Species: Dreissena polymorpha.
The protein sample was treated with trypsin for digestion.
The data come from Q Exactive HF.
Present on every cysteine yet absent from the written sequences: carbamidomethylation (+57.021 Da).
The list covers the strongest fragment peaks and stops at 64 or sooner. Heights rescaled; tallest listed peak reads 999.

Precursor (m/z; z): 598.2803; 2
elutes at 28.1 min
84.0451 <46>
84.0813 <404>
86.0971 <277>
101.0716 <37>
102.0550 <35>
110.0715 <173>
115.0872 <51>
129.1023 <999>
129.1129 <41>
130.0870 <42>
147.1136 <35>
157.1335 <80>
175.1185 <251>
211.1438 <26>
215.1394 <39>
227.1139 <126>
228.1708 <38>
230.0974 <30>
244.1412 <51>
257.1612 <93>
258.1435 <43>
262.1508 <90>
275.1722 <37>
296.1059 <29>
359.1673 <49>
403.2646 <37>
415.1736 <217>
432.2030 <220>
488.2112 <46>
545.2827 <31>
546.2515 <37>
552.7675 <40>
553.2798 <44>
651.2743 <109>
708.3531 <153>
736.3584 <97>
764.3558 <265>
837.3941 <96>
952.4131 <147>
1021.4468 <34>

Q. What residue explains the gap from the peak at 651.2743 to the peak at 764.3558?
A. Gap of 113.0815 observed, consistent with residue mass 113.0841 for leucine or isoleucine (L/I).

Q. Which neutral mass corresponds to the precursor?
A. Applying (m/z − 1.00728) × 2 yields 1194.546 Da.

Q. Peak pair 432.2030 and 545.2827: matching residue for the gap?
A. The match is leucine or isoleucine (L/I): gap 113.0797, residue mass 113.0841.

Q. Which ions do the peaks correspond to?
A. {"175.1185": "y1 +R", "432.2030": "y3 +PC", "545.2827": "y4 +L", "708.3531": "y5 +Y", "837.3941": "y6 +E", "952.4131": "y7 +D", "244.1412": "b2 +SR", "359.1673": "b3 +D", "488.2112": "b4 +E", "651.2743": "b5 +Y", "764.3558": "b6 +L", "1021.4468": "b8 +PC", "415.1736": "y3-NH3", "546.2515": "y8-NH3++", "227.1139": "b2-NH3", "736.3584": "a6", "211.1438": "int LP", "84.0451": "imm(E-H2O)", "86.0971": "imm(L/I)", "102.0550": "imm(E)", "129.1129": "imm(R)"}

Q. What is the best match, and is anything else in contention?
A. SRDEYLPCR - 0.99

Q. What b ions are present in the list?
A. b2, b3, b4, b5, b6 and b8.